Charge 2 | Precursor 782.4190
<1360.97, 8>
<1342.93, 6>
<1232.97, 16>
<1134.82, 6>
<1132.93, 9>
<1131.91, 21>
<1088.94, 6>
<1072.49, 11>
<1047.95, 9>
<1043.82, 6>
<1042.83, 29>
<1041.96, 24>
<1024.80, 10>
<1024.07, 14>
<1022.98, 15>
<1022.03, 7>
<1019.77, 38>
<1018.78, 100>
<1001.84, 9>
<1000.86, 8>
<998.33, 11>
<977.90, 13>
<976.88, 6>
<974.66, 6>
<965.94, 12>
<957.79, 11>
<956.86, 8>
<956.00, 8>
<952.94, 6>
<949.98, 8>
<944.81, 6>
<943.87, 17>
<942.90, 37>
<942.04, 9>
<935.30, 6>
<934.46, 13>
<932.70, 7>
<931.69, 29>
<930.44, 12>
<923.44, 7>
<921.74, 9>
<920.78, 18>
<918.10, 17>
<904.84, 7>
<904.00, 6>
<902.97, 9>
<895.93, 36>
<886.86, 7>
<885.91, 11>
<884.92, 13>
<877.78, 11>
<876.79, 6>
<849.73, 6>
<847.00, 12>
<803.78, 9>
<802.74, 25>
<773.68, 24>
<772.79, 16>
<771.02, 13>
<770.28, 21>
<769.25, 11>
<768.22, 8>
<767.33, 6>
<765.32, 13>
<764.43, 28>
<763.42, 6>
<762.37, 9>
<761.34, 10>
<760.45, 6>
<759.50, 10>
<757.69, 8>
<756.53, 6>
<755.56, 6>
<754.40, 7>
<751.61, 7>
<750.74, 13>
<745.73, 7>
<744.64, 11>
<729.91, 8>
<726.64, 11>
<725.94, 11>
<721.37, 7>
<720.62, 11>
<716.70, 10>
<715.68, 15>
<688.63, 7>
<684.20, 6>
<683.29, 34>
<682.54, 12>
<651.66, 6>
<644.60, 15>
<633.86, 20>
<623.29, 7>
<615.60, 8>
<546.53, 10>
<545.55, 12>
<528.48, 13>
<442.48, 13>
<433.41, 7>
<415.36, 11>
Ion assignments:
mz,ion
545.55,y5
644.60,y6 +V
715.68,y7 +A
802.74,y8 +S
931.69,y9 +E
1018.78,y10 +S
1131.91,y11 +I
1232.97,y12 +T
433.41,b4
546.53,b5 +I
849.73,b8 +SES
920.78,b9 +A
1134.82,b11 +VD
1360.97,b13 +LL
415.36,b4-H2O
528.48,b5-H2O
615.60,b6-H2O
744.64,b7-H2O
1342.93,b13-H2O
773.68,parent-H2O 2+
745.73,b7-H2O isotope
803.78,y8 isotope
921.74,b9 isotope
932.70,y9 isotope
1132.93,y11 isotope
Likeliest peptide: ISMTISESAVDLLGK
Confidence in the match: confident, 99%
PTMs: none
Theoretical neutral mass: 1562.8226 Da
Matched intensity: 31%
Neutral mass: 1562.823 Da
Stretches of unproven order: I1-M3, G14-K15

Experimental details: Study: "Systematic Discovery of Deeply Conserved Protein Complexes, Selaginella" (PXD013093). Organism(s): Selaginella moellendorffii. The sample: run type: fraction series; material: green tissue; extract: native protein extract, size exclusion chromatography; fraction: SEC fraction 20. The protease used was trypsin. Spectra from Orbitrap Fusion Lumos. Fragments were measured at unit resolution, so match them within 0.5 m/z.